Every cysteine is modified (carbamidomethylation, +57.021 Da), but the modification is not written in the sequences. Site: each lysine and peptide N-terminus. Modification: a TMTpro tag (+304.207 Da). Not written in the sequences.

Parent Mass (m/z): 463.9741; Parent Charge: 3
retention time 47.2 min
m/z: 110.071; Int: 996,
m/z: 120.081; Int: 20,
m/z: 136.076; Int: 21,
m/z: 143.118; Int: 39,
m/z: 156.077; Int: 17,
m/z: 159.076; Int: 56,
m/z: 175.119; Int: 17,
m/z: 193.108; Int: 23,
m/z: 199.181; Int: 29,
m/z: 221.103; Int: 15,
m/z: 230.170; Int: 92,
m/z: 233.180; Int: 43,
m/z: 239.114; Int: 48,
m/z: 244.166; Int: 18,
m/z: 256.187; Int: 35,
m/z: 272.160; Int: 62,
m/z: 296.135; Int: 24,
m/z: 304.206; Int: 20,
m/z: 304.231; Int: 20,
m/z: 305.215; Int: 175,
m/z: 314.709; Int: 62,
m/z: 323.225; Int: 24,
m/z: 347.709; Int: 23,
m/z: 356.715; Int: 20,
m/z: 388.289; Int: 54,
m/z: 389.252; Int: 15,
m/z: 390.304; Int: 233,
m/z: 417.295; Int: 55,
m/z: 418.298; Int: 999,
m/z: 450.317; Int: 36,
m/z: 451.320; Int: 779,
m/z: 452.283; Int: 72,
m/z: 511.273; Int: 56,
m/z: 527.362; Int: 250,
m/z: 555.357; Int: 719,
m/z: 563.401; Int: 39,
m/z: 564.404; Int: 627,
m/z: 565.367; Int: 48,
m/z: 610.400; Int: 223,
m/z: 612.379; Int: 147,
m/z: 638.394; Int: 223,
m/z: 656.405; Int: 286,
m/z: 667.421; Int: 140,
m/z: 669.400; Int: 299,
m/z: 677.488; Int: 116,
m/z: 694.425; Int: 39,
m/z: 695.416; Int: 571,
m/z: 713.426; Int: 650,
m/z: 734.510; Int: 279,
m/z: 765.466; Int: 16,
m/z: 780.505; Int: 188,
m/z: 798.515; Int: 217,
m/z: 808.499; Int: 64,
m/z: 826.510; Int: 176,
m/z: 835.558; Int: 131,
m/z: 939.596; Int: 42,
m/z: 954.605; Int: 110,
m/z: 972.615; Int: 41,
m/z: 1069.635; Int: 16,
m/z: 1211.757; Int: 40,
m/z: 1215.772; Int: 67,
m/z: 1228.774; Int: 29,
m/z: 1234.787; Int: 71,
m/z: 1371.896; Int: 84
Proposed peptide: IHTGLLK
Probability correct: 99%
PTMs: only the fixed ones; Elemental formula: C52[13C]14H114N12[15N]4O15; Matched intensity: 78%; Bond coverage: 6 of 6; Organism: Rattus norvegicus; Measured neutral mass: 1388.900 Da
Identified fragments:
m/z: 110.071; Int: 996 Imm-H,
m/z: 120.081; Int: 20 unknown,
m/z: 136.076; Int: 21 unknown,
m/z: 143.118; Int: 39 unknown,
m/z: 156.077; Int: 17 unknown,
m/z: 159.076; Int: 56 int(TG),
m/z: 175.119; Int: 17 unknown,
m/z: 193.108; Int: 23 unknown,
m/z: 199.181; Int: 29 unknown,
m/z: 221.103; Int: 15 int(HT-H2O),
m/z: 230.170; Int: 92 unknown,
m/z: 233.180; Int: 43 unknown,
m/z: 239.114; Int: 48 int(HT),
m/z: 244.166; Int: 18 unknown,
m/z: 256.187; Int: 35 unknown,
m/z: 272.160; Int: 62 int(TGL),
m/z: 296.135; Int: 24 int(HTG),
m/z: 304.206; Int: 20 unknown,
m/z: 304.231; Int: 20 unknown,
m/z: 305.215; Int: 175 cleaved tag,
m/z: 314.709; Int: 62 unknown,
m/z: 323.225; Int: 24 unknown,
m/z: 347.709; Int: 23 unknown,
m/z: 356.715; Int: 20 unknown,
m/z: 388.289; Int: 54 unknown,
m/z: 389.252; Int: 15 unknown,
m/z: 390.304; Int: 233 a1,
m/z: 417.295; Int: 55 unknown,
m/z: 418.298; Int: 999 b1,
m/z: 450.317; Int: 36 unknown,
m/z: 451.320; Int: 779 y1,
m/z: 452.283; Int: 72 unknown,
m/z: 511.273; Int: 56 unknown,
m/z: 527.362; Int: 250 a2,
m/z: 555.357; Int: 719 b2,
m/z: 563.401; Int: 39 unknown,
m/z: 564.404; Int: 627 y2,
m/z: 565.367; Int: 48 unknown,
m/z: 610.400; Int: 223 unknown,
m/z: 612.379; Int: 147 unknown,
m/z: 638.394; Int: 223 b3-H2O,
m/z: 656.405; Int: 286 b3,
m/z: 667.421; Int: 140 unknown,
m/z: 669.400; Int: 299 unknown,
m/z: 677.488; Int: 116 y3,
m/z: 694.425; Int: 39 unknown,
m/z: 695.416; Int: 571 b4-H2O,
m/z: 713.426; Int: 650 b4,
m/z: 734.510; Int: 279 y4,
m/z: 765.466; Int: 16 unknown,
m/z: 780.505; Int: 188 unknown,
m/z: 798.515; Int: 217 a5,
m/z: 808.499; Int: 64 b5-H2O,
m/z: 826.510; Int: 176 b5,
m/z: 835.558; Int: 131 y5,
m/z: 939.596; Int: 42 b6,
m/z: 954.605; Int: 110 y6-H2O,
m/z: 972.615; Int: 41 y6,
m/z: 1069.635; Int: 16 unknown,
m/z: 1211.757; Int: 40 unknown,
m/z: 1215.772; Int: 67 unknown,
m/z: 1228.774; Int: 29 unknown,
m/z: 1234.787; Int: 71 unknown,
m/z: 1371.896; Int: 84 unknown

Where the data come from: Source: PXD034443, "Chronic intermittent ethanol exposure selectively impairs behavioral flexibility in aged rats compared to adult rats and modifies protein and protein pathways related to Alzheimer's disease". The sample comes from Rattus norvegicus. Sample details: material: hippocampus; time: young adult (8 weeks old at start); tmt mix: ethanol gavage and water gavage rats; fraction: 19. Protease used: trypsin. Spectra were acquired on Q Exactive HF.